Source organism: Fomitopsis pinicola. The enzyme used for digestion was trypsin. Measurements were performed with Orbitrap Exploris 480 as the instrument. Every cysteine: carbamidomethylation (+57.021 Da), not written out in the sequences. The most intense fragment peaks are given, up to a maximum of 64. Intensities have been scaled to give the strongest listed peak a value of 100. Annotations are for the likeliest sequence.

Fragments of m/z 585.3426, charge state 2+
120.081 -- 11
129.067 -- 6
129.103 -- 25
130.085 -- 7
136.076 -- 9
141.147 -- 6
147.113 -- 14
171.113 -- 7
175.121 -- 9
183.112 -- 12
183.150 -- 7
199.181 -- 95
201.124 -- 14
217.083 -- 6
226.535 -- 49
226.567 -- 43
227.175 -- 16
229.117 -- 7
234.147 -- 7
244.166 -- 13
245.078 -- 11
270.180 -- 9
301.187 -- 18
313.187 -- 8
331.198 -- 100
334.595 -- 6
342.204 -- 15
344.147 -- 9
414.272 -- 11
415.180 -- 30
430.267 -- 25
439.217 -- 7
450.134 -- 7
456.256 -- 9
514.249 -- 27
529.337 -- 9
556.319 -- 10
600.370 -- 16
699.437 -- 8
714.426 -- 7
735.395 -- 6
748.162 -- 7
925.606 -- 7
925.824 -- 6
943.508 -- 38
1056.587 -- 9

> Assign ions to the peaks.
129.10 -> y1-H2O | 130.09 -> y1-NH3 | 147.11 -> y1 | 171.11 -> int(VA) | 199.18 -> a2 | 201.12 -> int(ID-CO) | 217.08 -> int(DE-CO) | 227.18 -> b2 | 229.12 -> int(ID) | 234.15 -> y2 | 245.08 -> int(DE) | 270.18 -> int(VAV) | 313.19 -> y3-H2O | 331.20 -> y3 | 342.20 -> b3 | 344.15 -> int(DEV) | 415.18 -> int(DEVA) | 430.27 -> y4 | 529.34 -> y5 | 600.37 -> y6 | 699.44 -> y7 | 943.51 -> y9 | 1056.59 -> y10

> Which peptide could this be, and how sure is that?
IIDEVAVVPSK, probability 99%

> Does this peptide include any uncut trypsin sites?
Zero.